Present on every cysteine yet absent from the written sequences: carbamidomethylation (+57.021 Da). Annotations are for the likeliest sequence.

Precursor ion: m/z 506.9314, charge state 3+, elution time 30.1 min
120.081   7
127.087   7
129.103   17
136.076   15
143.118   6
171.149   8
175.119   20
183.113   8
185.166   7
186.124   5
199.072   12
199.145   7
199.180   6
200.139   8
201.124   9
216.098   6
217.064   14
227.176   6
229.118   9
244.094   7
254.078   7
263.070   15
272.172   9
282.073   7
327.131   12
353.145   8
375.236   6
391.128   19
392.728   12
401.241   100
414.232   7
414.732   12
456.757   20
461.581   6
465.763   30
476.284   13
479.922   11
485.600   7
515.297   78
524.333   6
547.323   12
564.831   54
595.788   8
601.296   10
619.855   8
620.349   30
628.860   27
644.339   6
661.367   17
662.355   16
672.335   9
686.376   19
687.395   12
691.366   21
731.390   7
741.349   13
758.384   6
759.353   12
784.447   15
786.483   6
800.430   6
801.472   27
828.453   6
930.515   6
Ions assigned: 175.119 -> y1 | 272.172 -> y2 | 801.472 -> y6 | 401.241 -> y6++ | 930.515 -> y7 | 465.763 -> y7++ | 515.297 -> y8++ | 564.831 -> y9++ | 628.860 -> y10++ | 686.376 -> y11++ | 263.070 -> b2 | 391.128 -> b3 | 524.333 -> y4-NH3 | 687.395 -> y5-NH3 | 784.447 -> y6-NH3 | 392.728 -> y6-NH3++ | 456.757 -> y7-H2O++ | 619.855 -> y10-H2O++ | 620.349 -> y10-NH3++ | 199.072 -> b2-CH4SO | 327.131 -> b3-CH4SO | 485.600 -> precursor-CH4SO+++ | 171.149 -> internal VV-CO | 199.145 -> internal VV | 201.124 -> internal VE-CO | 216.098 -> internal DQ-CO | 229.118 -> internal VE | 244.094 -> internal DQ | 136.076 -> Y immonium
Assignment: M[+15.9949]DQVVEPYIRPR
Assignment confidence: very high, 99%
Alternatives: n/a
Precursor mass error: +4.2 ppm | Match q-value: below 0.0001 | Precursor neutral mass: 1517.772 Da | Order taken from the database: P7-R10
Apparently also in the isolation window: RQAIDSSVDATLSR, 3+, precursor 506.93. Ions: 375.236 -> y3 | 476.284 -> y4 | 547.323 -> y5 | 758.384 -> b7

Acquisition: The sample originates from Burkholderia sp. H5.7(2011). Sample details: strain: SRS-46; genome: SAMN08567954; material: cells; treatment: untreated (no uranium); dose: 0 µM uranium; time: 1 day; medium: 4 M medium with 0.04% yeast extract. Digestion enzyme: trypsin. Note that the instrument was Q Exactive.